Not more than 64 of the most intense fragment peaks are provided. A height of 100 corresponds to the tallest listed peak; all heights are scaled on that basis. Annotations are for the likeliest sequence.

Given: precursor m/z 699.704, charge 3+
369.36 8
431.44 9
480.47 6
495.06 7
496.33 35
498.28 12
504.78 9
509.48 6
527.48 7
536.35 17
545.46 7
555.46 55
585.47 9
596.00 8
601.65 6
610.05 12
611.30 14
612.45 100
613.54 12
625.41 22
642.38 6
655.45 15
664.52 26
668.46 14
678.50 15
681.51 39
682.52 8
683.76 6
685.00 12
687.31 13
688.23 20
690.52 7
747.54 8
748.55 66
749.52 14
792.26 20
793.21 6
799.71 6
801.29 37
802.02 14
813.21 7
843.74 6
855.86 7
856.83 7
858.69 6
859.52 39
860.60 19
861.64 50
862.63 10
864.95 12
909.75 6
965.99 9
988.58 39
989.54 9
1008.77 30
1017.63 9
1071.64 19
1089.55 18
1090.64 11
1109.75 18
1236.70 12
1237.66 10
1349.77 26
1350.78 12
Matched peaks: y(3) +IAR[Label:13C(6)15N(4)] at 369.36 | y(4) +E at 498.28 | y(5) +N at 612.45 | y(6) +K[Label:13C(6)15N(2)] at 748.55 | y(7) +L at 861.64 | y(7)(2+) at 431.44 | y(8) +F at 1008.77 | y(8)(2+) at 504.78 | y(9) +T at 1109.75 | y(9)(2+) at 555.46 | y(13)(2+) at 801.29 | y(15)(2+) +TD at 909.75 | y(16)(2+) +I at 965.99 | b(4) at 496.33 | b(5) +E at 625.41 | b(7) +AY at 859.52 | b(8) +E at 988.58 | b(8)(2+) at 495.06 | b(9) +T at 1089.55 | b(9)(2+) at 545.46 | b(10) +F at 1236.70 | b(11) +L at 1349.77 | b(14)(2+) +K[Label:13C(6)15N(2)]NE at 864.95 | y(4)-18 at 480.47 | y(7)-18 at 843.74 | b(6)-18 at 678.50 | b(9)-18 at 1071.64 | b(9)-18(2+) at 536.35 | b(10)-18(2+) at 610.05 | a(6) at 668.46 | y(5) 13C at 613.54 | y(6) 13C at 749.52 | b(7) 13C at 860.60 | y(7) 13C at 862.63 | b(8) 13C at 989.54 | b(9) 13C at 1090.64 | b(10) 13C at 1237.66 | b(11) 13C at 1350.78
Call: R[Label:13C(6)15N(4)]ITDEAYETFLK[Label:13C(6)15N(2)]NEIAR[Label:13C(6)15N(4)] (prob. 99%)
Elemental formula: C73[13C]18H145N15[15N]10O30 | Theoretical neutral mass: 2096.0897 Da | Explained intensity: 74% | Organism: Staphylococcus aureus | Residues the ladder does not order: T3-D4, A6-Y7, I15-R17

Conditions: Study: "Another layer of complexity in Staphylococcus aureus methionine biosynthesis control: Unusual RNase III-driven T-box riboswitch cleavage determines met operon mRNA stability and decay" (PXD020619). Biological source: Staphylococcus aureus subsp. aureus str. Newman. The protease here was trypsin. Peptides were fragmented with CID. Expect fragment mass errors of up to 0.5 m/z.